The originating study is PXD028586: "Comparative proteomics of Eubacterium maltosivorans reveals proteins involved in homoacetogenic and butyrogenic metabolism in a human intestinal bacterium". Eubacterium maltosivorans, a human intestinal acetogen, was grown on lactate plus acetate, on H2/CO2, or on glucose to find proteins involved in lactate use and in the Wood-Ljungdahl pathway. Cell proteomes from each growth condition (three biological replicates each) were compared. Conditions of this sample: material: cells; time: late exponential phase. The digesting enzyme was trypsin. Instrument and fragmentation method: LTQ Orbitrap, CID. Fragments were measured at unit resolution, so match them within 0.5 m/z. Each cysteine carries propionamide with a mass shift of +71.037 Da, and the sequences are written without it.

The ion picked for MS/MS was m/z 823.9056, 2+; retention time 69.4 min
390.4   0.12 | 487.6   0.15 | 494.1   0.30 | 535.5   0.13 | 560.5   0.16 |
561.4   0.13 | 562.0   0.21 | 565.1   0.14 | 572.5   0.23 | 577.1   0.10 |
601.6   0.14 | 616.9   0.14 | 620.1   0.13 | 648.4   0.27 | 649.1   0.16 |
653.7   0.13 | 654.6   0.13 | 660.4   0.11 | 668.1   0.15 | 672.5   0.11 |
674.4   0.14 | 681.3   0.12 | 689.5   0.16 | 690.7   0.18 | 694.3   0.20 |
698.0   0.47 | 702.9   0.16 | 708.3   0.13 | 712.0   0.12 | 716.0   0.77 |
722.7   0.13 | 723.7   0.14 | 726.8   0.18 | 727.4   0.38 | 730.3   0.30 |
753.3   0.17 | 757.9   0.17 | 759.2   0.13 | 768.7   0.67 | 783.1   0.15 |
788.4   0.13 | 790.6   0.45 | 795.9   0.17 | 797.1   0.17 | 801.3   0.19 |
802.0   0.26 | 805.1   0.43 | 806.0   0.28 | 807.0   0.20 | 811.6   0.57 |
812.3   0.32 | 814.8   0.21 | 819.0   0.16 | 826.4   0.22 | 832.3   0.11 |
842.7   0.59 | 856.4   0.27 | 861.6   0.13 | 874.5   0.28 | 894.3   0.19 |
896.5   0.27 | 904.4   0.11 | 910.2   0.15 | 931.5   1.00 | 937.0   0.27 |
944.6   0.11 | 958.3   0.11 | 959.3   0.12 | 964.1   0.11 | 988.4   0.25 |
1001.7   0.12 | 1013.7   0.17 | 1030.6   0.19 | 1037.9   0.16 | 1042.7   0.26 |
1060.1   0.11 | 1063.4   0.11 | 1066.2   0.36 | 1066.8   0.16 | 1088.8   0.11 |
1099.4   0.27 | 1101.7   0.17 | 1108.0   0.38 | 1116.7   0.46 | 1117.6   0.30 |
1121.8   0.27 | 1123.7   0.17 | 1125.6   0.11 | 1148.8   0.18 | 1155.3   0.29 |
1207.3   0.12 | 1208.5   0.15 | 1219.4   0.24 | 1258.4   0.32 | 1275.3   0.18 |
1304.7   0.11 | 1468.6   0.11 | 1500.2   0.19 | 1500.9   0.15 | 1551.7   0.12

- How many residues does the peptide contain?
  14 amino acid residues.

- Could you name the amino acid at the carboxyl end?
  K (lysine).

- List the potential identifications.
  EIECAVLEENGEIK
Conf.: 99%
Alternative assignments: n/a

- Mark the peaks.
  b5+ = 616.9 | b6-H2O+ = 698.0 | y12++ = 702.9 | b6+ = 716.0 | y13++ = 759.2 | precursor-H2O++ = 814.8 | y8+ = 931.5 | b8+ = 958.3 | b11+ = 1258.4

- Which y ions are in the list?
  y8, y12 and y13.

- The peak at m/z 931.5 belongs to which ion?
  mz=931.5; ion=y8+; description=the last 8 residues (LEENGEIK), charge 1+